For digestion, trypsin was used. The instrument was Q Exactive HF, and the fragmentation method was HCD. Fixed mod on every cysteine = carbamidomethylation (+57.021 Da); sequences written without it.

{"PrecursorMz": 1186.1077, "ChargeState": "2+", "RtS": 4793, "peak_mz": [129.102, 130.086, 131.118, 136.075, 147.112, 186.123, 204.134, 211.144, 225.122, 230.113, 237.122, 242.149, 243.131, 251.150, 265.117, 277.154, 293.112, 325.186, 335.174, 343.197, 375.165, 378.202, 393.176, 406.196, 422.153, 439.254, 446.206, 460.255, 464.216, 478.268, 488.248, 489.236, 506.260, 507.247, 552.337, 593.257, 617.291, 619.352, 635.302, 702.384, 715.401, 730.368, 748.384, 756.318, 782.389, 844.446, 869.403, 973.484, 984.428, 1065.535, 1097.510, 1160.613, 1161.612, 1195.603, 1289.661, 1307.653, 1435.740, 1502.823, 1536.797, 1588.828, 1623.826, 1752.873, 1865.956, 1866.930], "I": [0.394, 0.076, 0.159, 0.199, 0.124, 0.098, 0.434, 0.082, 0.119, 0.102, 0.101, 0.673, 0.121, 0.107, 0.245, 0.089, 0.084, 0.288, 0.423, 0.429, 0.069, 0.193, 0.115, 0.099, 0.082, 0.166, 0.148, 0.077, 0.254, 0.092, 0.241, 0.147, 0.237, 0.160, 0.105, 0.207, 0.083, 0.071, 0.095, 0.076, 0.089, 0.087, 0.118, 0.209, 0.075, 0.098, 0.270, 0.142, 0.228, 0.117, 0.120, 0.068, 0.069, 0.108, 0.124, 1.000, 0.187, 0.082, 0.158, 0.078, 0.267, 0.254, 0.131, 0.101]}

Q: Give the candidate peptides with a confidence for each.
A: IQTYLESTKPIIDLYEEMGK, probability 0.99

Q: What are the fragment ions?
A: 129.102 -> y1-H2O | 130.086 -> y1-NH3 | 136.075 -> immonium Y | 147.112 -> y1 | 186.123 -> y2-H2O | 204.134 -> y2 | 211.144 -> internal PI | 225.122 -> b2-NH3 | 230.113 -> internal QT | 237.122 -> internal TY-CO | 242.149 -> b2 | 243.131 -> internal LE | 265.117 -> internal TY | 277.154 -> internal YL | 293.112 -> internal YE | 325.186 -> b3-H2O | 335.174 -> y3 | 343.197 -> b3 | 375.165 -> internal QTY-H2O | 378.202 -> internal TYL | 393.176 -> internal QTY | 406.196 -> internal YLE | 422.153 -> internal YEE | 439.254 -> internal PIID | 446.206 -> y4-H2O | 464.216 -> y4 | 478.268 -> a4 | 488.248 -> b4-H2O | 489.236 -> b4-NH3 | 506.260 -> b4 | 507.247 -> internal TYLE | 552.337 -> internal PIIDL | 593.257 -> y5 | 715.401 -> internal PIIDLY | 730.368 -> b6-H2O | 748.384 -> b6 | 756.318 -> y6 | 869.403 -> y7 | 984.428 -> y8 | 1065.535 -> y18++ | 1097.510 -> y9 | 1161.612 -> b10 | 1307.653 -> y11 | 1435.740 -> y12 | 1536.797 -> y13 | 1623.826 -> y14 | 1752.873 -> y15 | 1865.956 -> y16

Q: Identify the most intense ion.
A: For m/z 1307.653, the assignment is y11: the last 11 residues (PIIDLYEEMGK), charge 1+.

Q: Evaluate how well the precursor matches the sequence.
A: The computed m/z is 1186.1087; the error is therefore -0.9 ppm.

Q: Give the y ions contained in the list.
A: y1, y2, y3, y4, y5, y6, y7, y8, y9, y11, y12, y13, y14, y15, y16 and y18.

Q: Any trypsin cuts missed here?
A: None were missed.